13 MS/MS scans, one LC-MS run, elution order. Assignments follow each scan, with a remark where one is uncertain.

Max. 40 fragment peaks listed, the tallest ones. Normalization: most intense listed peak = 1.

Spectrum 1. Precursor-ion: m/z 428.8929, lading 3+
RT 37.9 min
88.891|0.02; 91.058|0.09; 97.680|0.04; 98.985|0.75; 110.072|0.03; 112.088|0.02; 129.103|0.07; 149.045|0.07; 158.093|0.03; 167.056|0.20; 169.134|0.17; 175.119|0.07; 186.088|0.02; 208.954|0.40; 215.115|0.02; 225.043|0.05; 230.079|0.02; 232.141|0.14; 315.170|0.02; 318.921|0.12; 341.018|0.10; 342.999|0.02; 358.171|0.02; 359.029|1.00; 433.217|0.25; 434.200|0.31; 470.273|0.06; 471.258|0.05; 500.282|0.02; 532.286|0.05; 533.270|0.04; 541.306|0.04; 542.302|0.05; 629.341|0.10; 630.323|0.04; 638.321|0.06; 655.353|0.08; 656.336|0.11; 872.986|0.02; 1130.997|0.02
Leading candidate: KN(deam)NIANPVSNGR - uncertain; or KNN(deam)IANPVSNGR - uncertain; or KNNIANPVSN(deam)GR - outside chance
Too few site-determining ions to place the modification firmly.
Taxon: Leishmania tarentolae
Ion assignments for the first candidate:
  433.217 y4
  232.141 y2
  656.336 b6
  629.341 y6
  175.119 y1
  638.321 b6-H2O
  471.258 b4
  542.302 b5
  532.286 y5
  158.093 y1-NH3
  358.171 b3
  112.088 imm(R-NH3)
  215.115 y2-NH3
  315.170 y6^2

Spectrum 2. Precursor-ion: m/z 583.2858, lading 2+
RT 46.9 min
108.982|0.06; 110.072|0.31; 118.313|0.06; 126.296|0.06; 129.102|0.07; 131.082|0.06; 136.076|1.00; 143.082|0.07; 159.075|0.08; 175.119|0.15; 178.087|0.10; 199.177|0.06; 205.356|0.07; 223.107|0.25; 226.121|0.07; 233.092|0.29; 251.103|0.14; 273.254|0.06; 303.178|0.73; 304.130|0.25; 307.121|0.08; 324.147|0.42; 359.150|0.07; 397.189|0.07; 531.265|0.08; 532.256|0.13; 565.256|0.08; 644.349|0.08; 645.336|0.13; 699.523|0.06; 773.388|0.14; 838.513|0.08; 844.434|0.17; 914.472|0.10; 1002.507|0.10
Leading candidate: YSAAQLNN(deam)QR - probable
Molecular formula: C48H76N16O18
Monoisotopic mass: 1164.5524 Da
Taxon: Leishmania tarentolae
Ion assignments:
  136.076 imm(Y)
  303.178 y2
  233.092 b2-H2O
  304.130 b3-H2O
  223.107 a2
  844.434 y7
  175.119 y1
  251.103 b2
  773.388 y6
  645.336 y5
  532.256 y4
  1002.507 y9
  143.082 int(AA)

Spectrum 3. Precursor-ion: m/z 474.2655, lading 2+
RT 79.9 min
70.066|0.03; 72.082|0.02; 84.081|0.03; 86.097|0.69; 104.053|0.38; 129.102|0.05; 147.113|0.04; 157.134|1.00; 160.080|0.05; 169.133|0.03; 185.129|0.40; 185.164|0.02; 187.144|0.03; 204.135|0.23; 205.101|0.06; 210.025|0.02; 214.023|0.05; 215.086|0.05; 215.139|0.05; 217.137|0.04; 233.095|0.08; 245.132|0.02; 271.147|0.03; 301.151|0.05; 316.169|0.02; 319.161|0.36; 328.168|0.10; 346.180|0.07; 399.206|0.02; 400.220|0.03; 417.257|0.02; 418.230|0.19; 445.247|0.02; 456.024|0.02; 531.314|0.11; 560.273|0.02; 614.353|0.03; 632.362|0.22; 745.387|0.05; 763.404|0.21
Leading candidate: ALMTLVN(deam)GK - secure
Molecular formula: C41H74N10O13S
Monoisotopic mass: 946.5158 Da
Taxon: Leishmania tarentolae
Ion assignments:
  157.134 a2
  86.097 imm(L/I)
  185.129 b2
  104.053 imm(M)
  319.161 y3
  204.135 y2
  632.362 y6
  763.404 y7
  418.230 y4
  531.314 y5
  328.168 int(LMT-H2O)
  233.095 int(MT)
  346.180 int(LMT)
  205.101 int(MT-CO)
  129.102 y1-H2O
  215.086 int(MT-H2O)
  215.139 int(TL)
  745.387 y7-H2O
  301.151 y3-H2O
  147.113 y1
  217.137 int(LM-CO)
  84.081 imm(K-NH3)
  400.220 y4-H2O
  614.353 y6-H2O
  187.144 int(TL-CO)
  399.206 b4-H2O
  445.247 int(MTLV)
  72.082 imm(V)
  316.169 b3
  245.132 int(LM)

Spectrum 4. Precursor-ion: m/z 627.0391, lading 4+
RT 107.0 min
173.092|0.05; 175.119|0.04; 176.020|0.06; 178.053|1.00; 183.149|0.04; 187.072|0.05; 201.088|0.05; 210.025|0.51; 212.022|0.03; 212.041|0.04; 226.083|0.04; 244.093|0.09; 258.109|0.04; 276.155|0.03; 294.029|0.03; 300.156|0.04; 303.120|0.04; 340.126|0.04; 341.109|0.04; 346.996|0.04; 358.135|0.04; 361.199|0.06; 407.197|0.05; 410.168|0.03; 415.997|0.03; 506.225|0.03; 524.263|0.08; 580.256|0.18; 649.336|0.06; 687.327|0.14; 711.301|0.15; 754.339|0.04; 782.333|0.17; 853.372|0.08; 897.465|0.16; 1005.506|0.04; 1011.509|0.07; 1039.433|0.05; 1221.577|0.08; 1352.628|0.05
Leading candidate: M(ox)REFMAAEGIMSEDQLNKMEK picked at isotope +1 - probable
Molecular formula: C103H170N28O36S4
Monoisotopic mass: 2503.1215 Da
Taxon: Leishmania tarentolae
Ion assignments:
  580.256 b4
  782.333 b6
  711.301 b5
  1221.577 y10
  853.372 b7
  649.336 y5
  1352.628 y11
  1039.433 b9
  407.197 y3
  754.339 a6
  1005.506 y8
  258.109 int(AEG)
  300.156 int(EGI)
  276.155 y2

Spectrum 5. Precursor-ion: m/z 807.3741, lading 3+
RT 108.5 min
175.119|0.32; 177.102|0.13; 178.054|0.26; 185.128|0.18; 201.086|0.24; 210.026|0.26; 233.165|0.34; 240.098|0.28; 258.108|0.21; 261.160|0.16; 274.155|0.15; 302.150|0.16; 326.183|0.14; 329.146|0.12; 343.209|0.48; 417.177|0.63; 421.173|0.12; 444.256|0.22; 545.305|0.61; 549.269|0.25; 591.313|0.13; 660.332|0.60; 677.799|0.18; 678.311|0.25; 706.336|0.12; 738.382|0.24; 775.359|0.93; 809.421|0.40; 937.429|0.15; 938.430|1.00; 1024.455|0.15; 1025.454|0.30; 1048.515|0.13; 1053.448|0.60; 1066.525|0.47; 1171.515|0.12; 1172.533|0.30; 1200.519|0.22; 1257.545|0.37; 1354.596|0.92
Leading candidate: FLKSDFAEQPGFDYN(deam)DTTPAR - secure
Molecular formula: C109H154N26O37
Monoisotopic mass: 2419.0968 Da
Taxon: Leishmania tarentolae
Ion assignments:
  938.430 y8
  775.359 y7
  1354.596 y12
  417.177 int(PGFD)
  545.305 y5
  660.332 y6
  1053.448 y9
  343.209 y3
  1066.525 b9
  809.421 b7
  1257.545 y11
  233.165 a2
  175.119 y1
  240.098 int(EQ-H2O)
  738.382 b6
  201.086 int(AE)
  444.256 y4
  1200.519 y10
  258.108 int(EQ)
  677.799 y12^2
  302.150 int(PGF)
  261.160 b2
  326.183 y3-NH3
  1048.515 b9-H2O
  591.313 b5
  329.146 int(AEQ)
  421.173 int(SDFA)

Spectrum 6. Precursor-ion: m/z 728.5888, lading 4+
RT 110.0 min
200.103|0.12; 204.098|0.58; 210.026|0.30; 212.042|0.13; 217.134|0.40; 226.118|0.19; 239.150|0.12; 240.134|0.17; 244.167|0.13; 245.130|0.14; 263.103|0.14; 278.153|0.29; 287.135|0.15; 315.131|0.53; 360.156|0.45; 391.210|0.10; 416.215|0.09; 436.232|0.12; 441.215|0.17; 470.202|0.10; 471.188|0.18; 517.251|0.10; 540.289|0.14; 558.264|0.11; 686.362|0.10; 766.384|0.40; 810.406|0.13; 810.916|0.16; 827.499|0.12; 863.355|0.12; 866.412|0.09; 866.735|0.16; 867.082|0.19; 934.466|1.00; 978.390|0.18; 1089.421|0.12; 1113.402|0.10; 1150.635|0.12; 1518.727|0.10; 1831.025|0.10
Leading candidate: N(deam)AQPFDMEDKDPQGFQKPAPEVYMK - favoured; or NAQ(deam)PFDMEDKDPQGFQKPAPEVYMK - outside chance
Too few site-determining ions to place the modification firmly.
Taxon: Leishmania tarentolae
Ion assignments for the first candidate:
  934.466 y8
  315.131 b3
  360.156 int(PFD)
  766.384 y6
  278.153 y2
  441.215 y3
  287.135 a3
  540.289 y4
  810.406 y14^2
  558.264 int(PQGFQ)
  686.362 int(PQGFQK)
  866.412 y22^3

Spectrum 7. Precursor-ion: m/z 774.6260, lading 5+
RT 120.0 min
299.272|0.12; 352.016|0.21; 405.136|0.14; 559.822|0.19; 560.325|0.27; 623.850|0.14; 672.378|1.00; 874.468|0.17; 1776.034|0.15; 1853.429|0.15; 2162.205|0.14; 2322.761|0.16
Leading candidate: AEEVFKGLLLTNQGVEKGPDAAAALPGAPPPGQTLRPR picked at isotope +3 - uncertain
Ion assignments:
  672.378 y13^2
  560.325 y10^2 iso1
  559.822 y10^2
  874.468 b8
  623.850 y12^2

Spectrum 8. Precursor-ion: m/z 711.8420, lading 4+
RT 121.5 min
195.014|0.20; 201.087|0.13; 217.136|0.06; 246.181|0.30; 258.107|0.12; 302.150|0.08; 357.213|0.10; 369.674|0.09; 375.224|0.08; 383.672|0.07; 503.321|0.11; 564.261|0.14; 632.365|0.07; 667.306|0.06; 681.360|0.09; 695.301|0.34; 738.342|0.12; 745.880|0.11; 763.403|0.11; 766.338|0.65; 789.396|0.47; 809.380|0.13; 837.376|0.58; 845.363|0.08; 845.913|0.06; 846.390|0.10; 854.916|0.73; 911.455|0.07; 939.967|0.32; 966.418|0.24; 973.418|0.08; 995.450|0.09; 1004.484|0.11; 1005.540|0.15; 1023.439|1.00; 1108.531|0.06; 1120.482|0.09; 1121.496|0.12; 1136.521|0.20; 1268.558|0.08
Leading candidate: AIN(deam)MSELERLIADHNIWGTWC(cam)DAK - outside chance; or AINMSELERLIADHN(deam)IWGTWC(cam)DAK - outside chance
Too few site-determining ions to place the modification firmly.
Ion assignments for the first candidate:
  1023.439 y8
  854.916 b15^2
  789.396 b14-NH3^2
  1136.521 y9
  1004.484 b17^2
  846.390 b15-NH3^2
  911.455 b16^2
  845.913 b15-H2O^2

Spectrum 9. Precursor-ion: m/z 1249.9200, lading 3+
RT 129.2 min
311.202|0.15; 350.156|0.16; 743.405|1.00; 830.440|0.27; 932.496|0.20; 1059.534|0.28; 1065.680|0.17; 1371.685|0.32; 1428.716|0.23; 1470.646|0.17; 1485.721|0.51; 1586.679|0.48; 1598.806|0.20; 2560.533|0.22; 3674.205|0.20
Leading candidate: AAAMGAQQEAHFEQQAMFAELGGPGGTGATSPPLSSSR picked at isotope +2 - uncertain
Ion assignments:
  743.405 y7
  1485.721 y17
  1371.685 y15
  1059.534 y11
  830.440 y8
  1428.716 y16
  1598.806 y18
  1470.646 b14
  350.156 int(AMF)

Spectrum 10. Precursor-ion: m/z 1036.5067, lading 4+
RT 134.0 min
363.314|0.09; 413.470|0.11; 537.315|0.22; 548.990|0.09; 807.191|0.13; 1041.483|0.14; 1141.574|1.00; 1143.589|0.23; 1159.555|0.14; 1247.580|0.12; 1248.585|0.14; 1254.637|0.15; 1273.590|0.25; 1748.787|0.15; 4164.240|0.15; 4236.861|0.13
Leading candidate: TDYLPRFEHNPYVDPDGVDVTELDVLPFNTHEQIR picked at isotope +2 - uncertain
Ion assignments:
  1141.574 y9
  1273.590 b10
  1254.637 y10
  1159.555 b9

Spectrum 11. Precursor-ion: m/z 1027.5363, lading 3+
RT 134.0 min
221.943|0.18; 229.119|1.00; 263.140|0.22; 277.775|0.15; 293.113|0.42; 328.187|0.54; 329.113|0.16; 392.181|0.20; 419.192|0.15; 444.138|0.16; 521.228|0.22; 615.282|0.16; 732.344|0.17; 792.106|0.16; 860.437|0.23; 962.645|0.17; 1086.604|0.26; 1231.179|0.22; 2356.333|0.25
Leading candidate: EVVYEPTVVGELDKYDGVLLKDFHASR picked at isotope +2 - uncertain
Ion assignments:
  229.119 b2
  328.187 b3
  293.113 int(YE)
  1086.604 y9
  860.437 y7
  263.140 int(VY)
  392.181 int(VYE)
  732.344 y6

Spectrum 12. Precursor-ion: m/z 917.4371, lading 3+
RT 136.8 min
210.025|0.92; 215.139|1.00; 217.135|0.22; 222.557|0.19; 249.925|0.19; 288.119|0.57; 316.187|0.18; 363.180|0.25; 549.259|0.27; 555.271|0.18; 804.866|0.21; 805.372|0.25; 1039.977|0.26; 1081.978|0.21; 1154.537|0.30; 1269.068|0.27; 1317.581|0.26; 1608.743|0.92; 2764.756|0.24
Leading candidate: TITADAVGLDNAPGHYTN(deam)FLEWMGR - favoured
Ion assignments:
  215.139 b2
  1608.743 y13
  288.119 int(TAD)
  1154.537 y9
  549.259 y4
  1039.977 y18^2
  1317.581 y10
  363.180 y3
  805.372 y13^2 iso1
  804.866 y13^2
  316.187 b3
  555.271 b6-H2O

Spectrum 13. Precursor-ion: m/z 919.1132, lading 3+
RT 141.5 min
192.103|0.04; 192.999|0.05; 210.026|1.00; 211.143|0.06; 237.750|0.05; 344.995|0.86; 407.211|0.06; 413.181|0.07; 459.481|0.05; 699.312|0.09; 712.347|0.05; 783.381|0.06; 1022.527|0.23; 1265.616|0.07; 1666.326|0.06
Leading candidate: YTPWEWIAIQEADQPIIYETMR picked at isotope +2 - uncertain; or YTPWEWIAIQ(deam)EADQPIIYETMR picked at isotope +1 - outside chance
Either deamidation, or the instrument picked a heavier isotope.
Ion assignments for the first candidate:
  1022.527 y8
  699.312 y5
  1265.616 y10
  407.211 y3

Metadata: The study's record names Leishmania tarentolae and Trypanosoma cruzi cruzi. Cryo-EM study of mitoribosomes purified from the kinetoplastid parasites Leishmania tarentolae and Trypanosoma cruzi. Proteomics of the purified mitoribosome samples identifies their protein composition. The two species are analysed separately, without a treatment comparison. Protease used: trypsin. MS/MS acquired on Q Exactive.